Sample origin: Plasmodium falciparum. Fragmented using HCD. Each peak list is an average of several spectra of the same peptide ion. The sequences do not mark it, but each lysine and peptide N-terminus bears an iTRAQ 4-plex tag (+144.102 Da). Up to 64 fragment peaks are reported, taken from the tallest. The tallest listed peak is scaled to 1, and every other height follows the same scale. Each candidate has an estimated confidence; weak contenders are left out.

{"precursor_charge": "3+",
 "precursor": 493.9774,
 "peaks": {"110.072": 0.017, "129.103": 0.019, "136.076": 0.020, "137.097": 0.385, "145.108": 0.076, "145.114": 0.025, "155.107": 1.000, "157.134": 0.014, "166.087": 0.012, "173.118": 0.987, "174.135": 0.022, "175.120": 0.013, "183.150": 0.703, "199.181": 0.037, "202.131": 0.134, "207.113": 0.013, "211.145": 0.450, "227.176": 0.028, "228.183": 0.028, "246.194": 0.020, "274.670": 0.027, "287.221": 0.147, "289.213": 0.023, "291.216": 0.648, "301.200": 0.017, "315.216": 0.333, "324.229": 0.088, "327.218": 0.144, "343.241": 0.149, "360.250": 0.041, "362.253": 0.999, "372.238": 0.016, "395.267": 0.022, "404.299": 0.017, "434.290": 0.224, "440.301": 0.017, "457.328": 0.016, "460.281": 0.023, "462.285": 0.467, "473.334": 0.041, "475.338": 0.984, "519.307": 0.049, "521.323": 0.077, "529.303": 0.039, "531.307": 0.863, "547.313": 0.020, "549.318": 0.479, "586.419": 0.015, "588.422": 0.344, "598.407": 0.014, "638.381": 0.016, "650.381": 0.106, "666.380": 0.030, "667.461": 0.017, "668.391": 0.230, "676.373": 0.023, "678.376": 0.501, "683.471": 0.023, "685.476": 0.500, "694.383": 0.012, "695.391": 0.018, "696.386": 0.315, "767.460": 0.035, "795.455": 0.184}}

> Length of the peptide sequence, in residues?
The peptide is 11 residues long.

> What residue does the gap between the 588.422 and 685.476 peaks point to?
That is a gap of 97.054, so it matches proline (P) (residue mass 97.053).

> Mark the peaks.
mz,ion
291.22,y1
362.25,y2
475.34,y3
588.42,y4
685.48,y5
343.24,y5^2+
202.13,b1
315.22,b2
462.29,b3
549.32,b4
696.39,b5
795.46,b6
173.12,y2-NH3^2+
457.33,y3-H2O
531.31,b4-H2O
678.38,b5-H2O
174.14,a1
287.22,a2
434.29,a3
521.32,a4
668.39,a5
767.46,a6
183.15,internal PL-CO
199.18,internal LL-CO
211.15,internal PL
227.18,internal LL
324.23,internal PLL
395.27,internal PLLA
145.11,whole tag

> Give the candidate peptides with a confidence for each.
GLFSFVPLLAK (confidence 0.99)

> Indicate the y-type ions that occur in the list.
y1, y2, y3, y4 and y5.

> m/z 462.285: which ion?
You are looking at b3 at m/z 462.285, which corresponds to the first 3 residues (GLF), charge 1+.

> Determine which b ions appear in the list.
b1, b2, b3, b4, b5 and b6.